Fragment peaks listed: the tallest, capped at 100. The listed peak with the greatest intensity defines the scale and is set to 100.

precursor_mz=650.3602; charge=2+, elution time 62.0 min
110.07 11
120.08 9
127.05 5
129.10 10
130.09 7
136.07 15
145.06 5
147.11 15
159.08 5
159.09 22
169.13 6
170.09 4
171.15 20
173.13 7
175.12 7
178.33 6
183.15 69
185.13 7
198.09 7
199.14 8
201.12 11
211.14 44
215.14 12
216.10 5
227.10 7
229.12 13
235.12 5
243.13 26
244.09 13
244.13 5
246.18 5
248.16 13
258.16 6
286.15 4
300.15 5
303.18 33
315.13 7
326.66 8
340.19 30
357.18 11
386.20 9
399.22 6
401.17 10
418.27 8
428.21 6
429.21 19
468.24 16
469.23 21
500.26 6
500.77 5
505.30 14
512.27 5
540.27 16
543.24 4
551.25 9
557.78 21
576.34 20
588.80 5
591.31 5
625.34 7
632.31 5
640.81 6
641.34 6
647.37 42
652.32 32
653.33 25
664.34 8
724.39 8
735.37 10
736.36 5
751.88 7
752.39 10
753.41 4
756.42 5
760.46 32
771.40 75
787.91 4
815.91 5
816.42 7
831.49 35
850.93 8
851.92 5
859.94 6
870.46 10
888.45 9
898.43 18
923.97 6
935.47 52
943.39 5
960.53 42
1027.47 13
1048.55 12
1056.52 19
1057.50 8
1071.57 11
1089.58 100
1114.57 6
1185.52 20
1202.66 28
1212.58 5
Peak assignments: 147.11 y_1, 248.16 y_2, 418.27 y_4, 505.30 y_5, 576.34 y_6, 647.37 y_7, 760.46 y_8, 831.49 y_9, 960.53 y_10, 1089.58 y_11, 1202.66 y_12, 211.14 b_2, 340.19 b_3, 469.23 b_4, 540.27 b_5, 724.39 b_7, 129.10 y_1-H2O, 130.09 y_1-NH3, 1071.57 y_11-H2O, 183.15 a_2, 512.27 a_5, 198.09 internal ASG-H2O, 216.10 internal ASG
Hits:
- PLEEALAASGLTK (prob. 99%)
Molecular formula: C57H98N14O20
Calculated mass: 1298.7082 Da
Intensity explained: 41%
Neutral mass: 1298.706 Da
Order not shown by the fragments: G10-L11

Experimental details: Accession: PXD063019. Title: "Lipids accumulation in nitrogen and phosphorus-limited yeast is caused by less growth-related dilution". The study covers Yarrowia lipolytica and Rhodotorula toruloides. Experimental condition: strain: IFO0880; material: cells; method: label-free data-dependent acquisition, Orbitrap Fusion Lumos. Enzyme: trypsin. Fragmentation was done with HCD.